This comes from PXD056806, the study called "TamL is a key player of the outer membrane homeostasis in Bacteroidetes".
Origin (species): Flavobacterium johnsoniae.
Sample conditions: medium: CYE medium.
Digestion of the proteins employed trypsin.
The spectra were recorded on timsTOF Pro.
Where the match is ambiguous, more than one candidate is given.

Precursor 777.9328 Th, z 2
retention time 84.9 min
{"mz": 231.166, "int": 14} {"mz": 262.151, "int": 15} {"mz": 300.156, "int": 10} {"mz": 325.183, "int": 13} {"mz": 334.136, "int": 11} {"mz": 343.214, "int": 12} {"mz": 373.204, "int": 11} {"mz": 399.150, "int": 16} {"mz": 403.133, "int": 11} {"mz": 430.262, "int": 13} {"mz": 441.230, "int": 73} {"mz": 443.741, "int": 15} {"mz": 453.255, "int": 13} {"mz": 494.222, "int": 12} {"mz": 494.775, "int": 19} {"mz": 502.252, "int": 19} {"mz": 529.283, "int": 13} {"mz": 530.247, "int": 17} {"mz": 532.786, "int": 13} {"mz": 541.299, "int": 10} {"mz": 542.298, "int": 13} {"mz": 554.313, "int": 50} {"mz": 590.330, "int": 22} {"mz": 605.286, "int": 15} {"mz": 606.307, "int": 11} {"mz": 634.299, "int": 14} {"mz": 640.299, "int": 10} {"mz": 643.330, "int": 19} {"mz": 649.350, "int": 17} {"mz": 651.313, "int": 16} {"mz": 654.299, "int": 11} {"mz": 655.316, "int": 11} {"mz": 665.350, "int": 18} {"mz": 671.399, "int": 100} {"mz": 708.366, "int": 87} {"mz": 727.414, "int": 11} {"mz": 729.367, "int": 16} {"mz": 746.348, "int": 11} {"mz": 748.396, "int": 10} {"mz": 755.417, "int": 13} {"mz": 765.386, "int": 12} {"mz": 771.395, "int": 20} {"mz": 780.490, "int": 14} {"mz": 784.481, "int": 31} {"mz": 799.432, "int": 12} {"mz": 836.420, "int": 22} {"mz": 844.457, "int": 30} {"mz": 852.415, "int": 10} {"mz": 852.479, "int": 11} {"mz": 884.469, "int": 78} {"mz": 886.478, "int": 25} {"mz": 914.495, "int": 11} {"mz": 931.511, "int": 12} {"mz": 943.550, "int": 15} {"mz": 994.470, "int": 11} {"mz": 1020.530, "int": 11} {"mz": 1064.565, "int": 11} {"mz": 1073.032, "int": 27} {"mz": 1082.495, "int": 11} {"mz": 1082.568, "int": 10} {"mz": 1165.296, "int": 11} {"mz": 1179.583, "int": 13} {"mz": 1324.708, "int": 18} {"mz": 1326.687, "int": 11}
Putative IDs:
  TELN(+0.98)AIQIPTLELV 0.75
  something else 0.25
Peaks accounted for: 231.166 -> y2, 300.156 -> internal-LN(+0.98)A, 502.252 -> a5, 530.247 -> b5, 643.330 -> b6, 671.399 -> y6, 771.395 -> b7, 784.481 -> y7, 884.469 -> b8, 1064.565 -> b10-H2O, 1082.568 -> b10, 1324.708 -> b12